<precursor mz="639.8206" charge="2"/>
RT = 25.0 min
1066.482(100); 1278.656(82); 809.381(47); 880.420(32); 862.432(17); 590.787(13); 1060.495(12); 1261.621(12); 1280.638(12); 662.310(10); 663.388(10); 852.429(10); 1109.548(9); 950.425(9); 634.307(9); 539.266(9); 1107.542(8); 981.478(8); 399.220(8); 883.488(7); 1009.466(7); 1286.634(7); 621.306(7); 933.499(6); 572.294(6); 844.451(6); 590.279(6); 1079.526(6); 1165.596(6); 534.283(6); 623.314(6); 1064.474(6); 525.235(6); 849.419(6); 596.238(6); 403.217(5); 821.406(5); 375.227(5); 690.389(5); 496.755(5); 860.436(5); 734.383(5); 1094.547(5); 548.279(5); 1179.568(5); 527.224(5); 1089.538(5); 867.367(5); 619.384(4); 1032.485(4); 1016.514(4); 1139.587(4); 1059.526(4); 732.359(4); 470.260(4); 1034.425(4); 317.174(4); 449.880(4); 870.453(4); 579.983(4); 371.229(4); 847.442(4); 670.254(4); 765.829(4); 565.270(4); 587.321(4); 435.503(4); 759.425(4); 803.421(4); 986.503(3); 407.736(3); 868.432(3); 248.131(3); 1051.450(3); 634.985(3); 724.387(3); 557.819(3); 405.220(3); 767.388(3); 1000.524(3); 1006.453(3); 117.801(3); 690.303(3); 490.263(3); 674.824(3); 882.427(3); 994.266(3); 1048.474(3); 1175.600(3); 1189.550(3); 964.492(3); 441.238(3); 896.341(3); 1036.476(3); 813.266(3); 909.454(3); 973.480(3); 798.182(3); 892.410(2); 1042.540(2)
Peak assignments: y(4)+ = 490.263; y(6)+ +DG = 662.310; y(7)+ +F = 809.381; y(8)+ +A = 880.420; y(9)+ +E = 1009.466; y(10)+ +G = 1066.482; y(11)+ +I = 1179.568; y(11)++ = 590.279; b(4)+ = 399.220; b(5)+ +A = 470.260; b(7)+ +FD = 732.359; y(10)-H2O+ = 1048.474; y(10)-NH3++ = 525.235; a(4)+ = 371.229
Potential peptides:
  VIGEAFDGDSLR, probability 99%
Modifications: none | Elemental formula: C55H87N15O20 | Calculated mass: 1277.6252 Da | Mass error: +1.1 ppm | Intensity explained: 32% | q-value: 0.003 | Observed mass: 1277.627 Da | Residues whose order the peaks leave open: D9-R12

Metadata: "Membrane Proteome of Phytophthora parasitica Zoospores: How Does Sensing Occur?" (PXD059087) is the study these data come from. The biological material was derived from Phytophthora nicotianae. Recorded for this sample: material: zoospore flagella membrane fraction; time: zoospore stage; medium: V8 liquid medium, then 2% water agar for 7 days, zoospores released in water; extract: membrane-enriched (Mem-PER), SDS-PAGE gel band in-gel tryptic digest. Protein cleavage by trypsin. Spectrometer: timsTOF Pro.